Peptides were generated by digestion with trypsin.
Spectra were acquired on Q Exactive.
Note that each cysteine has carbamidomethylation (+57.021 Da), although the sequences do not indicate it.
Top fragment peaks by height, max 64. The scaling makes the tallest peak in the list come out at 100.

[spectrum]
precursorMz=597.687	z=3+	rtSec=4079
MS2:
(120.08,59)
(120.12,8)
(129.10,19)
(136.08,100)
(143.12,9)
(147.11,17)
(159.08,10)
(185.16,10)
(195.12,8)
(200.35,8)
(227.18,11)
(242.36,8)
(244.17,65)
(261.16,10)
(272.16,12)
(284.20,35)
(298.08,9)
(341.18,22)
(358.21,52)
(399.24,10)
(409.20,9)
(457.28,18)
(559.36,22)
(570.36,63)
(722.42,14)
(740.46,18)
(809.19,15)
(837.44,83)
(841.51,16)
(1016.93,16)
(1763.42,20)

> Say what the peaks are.
147.11 is y1 +K | 244.17 is y2 +P | 358.21 is y3 +N | 457.28 is y4 +V | 570.36 is y5 +L | 740.46 is y7 +GI | 841.51 is y8 +T | 559.36 is b5 | 722.42 is b6 +Y | 837.44 is b7 +D | 129.10 is y1-H2O | 341.18 is y3-NH3 | 159.08 is internal TG | 227.18 is internal IL | 261.16 is internal LF | 272.16 is internal ITG | 284.20 is internal GIL | 120.08 is F immonium | 136.08 is Y immonium

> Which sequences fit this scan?
1) KGILFYDITGILVNPK (confidence 99%)

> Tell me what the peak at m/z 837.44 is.
The signal at m/z 837.44 is annotated b7: the first 7 residues (KGILFYD), charge 1+.

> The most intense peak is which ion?
It is Y immonium at m/z 136.08: the immonium ion of tyrosine.

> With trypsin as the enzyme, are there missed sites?
Uncut after K1; total 1.

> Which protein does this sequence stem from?
Adenine phosphoribosyltransferase (apt, S6A8R2, Treponema pedis), residues 19 to 34.